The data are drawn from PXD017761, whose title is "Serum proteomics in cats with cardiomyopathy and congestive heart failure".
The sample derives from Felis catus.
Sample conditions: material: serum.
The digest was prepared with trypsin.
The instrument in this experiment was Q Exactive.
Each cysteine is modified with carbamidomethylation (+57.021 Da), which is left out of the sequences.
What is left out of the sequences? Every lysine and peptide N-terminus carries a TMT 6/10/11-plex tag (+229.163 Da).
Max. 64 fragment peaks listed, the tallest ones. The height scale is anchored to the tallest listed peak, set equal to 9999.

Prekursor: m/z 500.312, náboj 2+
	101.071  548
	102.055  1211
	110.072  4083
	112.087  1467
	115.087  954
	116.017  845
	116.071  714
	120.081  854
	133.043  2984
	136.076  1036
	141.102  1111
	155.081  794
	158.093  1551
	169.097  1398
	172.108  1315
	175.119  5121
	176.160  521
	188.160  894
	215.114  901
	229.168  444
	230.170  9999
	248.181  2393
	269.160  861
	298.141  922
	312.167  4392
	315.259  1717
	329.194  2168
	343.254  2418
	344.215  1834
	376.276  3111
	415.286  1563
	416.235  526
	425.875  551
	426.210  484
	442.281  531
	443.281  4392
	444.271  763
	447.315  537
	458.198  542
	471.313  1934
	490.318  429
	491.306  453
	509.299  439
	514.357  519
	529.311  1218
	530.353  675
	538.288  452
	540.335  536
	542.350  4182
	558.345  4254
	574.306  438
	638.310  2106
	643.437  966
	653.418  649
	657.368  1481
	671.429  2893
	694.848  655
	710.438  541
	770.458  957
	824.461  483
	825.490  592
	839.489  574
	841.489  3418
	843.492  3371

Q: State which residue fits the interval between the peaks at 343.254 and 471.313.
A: The interval measures 128.059 and matches glutamine (Q), residue mass 128.059.

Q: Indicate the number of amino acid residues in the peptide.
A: It has 7 residues.

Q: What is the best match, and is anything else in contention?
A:
- LQSLPGR, probability 0.98

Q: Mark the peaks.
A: tag ion = 230.170; y1+ = 175.119; y3-NH3+ = 312.167; b3+ = 558.345; b4+ = 671.429; b1+ = 343.254; y3+ = 329.194; b2+ = 471.313; a1+ = 315.259; y1-NH3+ = 158.093; y6+ = 657.368; immonium R-NH3 = 112.087; y5+ = 529.311; a4+ = 643.437; y2-NH3+ = 215.114; a3+ = 530.353; b4-H2O+ = 653.418; immonium Q = 101.071; b3-H2O+ = 540.335; y4+ = 442.281; parent-H2O++ = 491.306

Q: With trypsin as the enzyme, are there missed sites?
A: Missed sites: 0.

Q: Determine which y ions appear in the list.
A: y1, y3, y4, y5 and y6.